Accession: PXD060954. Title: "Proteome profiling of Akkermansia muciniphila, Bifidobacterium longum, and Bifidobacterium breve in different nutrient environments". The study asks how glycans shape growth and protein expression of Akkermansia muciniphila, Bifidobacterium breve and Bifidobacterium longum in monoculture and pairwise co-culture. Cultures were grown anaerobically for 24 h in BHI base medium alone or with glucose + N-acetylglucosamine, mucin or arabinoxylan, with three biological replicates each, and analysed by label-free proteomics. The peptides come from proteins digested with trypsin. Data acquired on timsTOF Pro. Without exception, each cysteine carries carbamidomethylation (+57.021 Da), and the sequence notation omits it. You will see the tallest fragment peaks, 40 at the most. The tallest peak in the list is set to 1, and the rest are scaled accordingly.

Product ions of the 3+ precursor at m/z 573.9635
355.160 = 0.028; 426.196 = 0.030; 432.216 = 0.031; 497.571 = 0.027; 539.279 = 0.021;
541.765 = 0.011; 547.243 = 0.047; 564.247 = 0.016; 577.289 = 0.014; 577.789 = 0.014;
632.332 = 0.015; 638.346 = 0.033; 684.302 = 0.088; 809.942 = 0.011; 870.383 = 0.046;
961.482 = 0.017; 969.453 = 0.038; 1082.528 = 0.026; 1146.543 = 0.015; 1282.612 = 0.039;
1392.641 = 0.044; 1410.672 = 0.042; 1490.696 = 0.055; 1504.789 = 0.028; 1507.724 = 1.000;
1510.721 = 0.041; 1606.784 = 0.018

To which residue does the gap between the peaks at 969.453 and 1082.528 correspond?
gap=113.075; residue=leucine or isoleucine (L/I); residue mass=113.084

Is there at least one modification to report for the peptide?
The answer is no.

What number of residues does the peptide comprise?
15 residues.

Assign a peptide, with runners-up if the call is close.
* LVPQEALVWHDGAER (99%)

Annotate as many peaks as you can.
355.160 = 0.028 internal PQE; 426.196 = 0.030 internal PQEA; 432.216 = 0.031 y4; 497.571 = 0.027 ?; 539.279 = 0.021 internal PQEAL;
541.765 = 0.011 y9++; 547.243 = 0.047 y5; 564.247 = 0.016 ?; 577.289 = 0.014 y10++; 577.789 = 0.014 y10++ M+1;
632.332 = 0.015 ?; 638.346 = 0.033 b6; 684.302 = 0.088 y6; 809.942 = 0.011 ?; 870.383 = 0.046 y7;
961.482 = 0.017 ?; 969.453 = 0.038 y8; 1082.528 = 0.026 y9; 1146.543 = 0.015 ?; 1282.612 = 0.039 y11;
1392.641 = 0.044 y12-H2O; 1410.672 = 0.042 y12; 1490.696 = 0.055 y13-NH3; 1504.789 = 0.028 ?; 1507.724 = 1.000 y13;
1510.721 = 0.041 ?; 1606.784 = 0.018 y14

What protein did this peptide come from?
Heavy metal translocating P-type ATPase (Amuc_0876, B2UQH4), residues 231 to 245.

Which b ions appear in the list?
b6.

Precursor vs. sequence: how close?
Calculation gives m/z 573.9653, hence an error of -3.1 ppm.

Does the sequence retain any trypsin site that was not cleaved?
No site was missed.